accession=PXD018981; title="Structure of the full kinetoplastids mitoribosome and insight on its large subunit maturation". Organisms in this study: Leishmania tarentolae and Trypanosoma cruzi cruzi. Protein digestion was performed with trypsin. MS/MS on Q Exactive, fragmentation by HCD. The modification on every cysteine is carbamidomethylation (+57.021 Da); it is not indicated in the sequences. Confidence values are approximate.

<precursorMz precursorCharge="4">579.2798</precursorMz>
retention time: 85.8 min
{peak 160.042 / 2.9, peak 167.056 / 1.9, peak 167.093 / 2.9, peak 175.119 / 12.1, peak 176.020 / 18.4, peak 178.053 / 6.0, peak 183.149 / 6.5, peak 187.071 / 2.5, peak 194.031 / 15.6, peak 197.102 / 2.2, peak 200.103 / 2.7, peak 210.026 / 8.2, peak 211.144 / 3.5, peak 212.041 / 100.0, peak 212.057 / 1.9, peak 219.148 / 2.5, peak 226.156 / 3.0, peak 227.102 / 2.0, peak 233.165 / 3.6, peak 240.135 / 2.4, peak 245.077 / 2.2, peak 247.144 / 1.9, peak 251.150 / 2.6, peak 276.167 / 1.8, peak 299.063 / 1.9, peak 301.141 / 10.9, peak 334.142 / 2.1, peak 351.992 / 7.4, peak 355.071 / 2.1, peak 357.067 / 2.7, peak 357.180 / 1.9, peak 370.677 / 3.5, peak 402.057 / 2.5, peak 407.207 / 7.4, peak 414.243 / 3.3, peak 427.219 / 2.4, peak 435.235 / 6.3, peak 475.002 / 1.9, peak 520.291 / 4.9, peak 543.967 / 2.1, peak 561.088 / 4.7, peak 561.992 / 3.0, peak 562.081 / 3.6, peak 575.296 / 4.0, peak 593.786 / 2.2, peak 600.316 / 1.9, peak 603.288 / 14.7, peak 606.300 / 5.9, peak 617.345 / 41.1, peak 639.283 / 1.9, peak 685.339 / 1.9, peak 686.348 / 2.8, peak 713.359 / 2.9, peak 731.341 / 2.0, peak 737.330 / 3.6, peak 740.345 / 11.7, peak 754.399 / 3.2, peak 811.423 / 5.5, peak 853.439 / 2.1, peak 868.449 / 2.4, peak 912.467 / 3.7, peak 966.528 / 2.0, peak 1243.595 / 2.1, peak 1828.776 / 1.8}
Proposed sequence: GRYPEHLFADESTGHPIMTR
Certainty: 0.99
PTMs: none
Mass error: -2.6 ppm
Cleavages seen: 12 of 19
Species: Leishmania tarentolae
Observed mass: 2313.090 Da
Order not fixed by the main ion series: G1-E5, F8-D10, E11-S12
Ion assignments:
175.119 → y1
276.167 → y2
407.207 → y3
520.291 → y4
617.345 → y5
754.399 → y6
811.423 → y7
912.467 → y8
731.341 → y13^2
603.288 → b5
740.345 → b6
370.677 → b6^2
853.439 → b7
427.219 → b7^2
593.786 → b10^2
600.316 → y5-NH3
197.102 → b2-NH3
575.296 → a5
334.142 → int(FAD)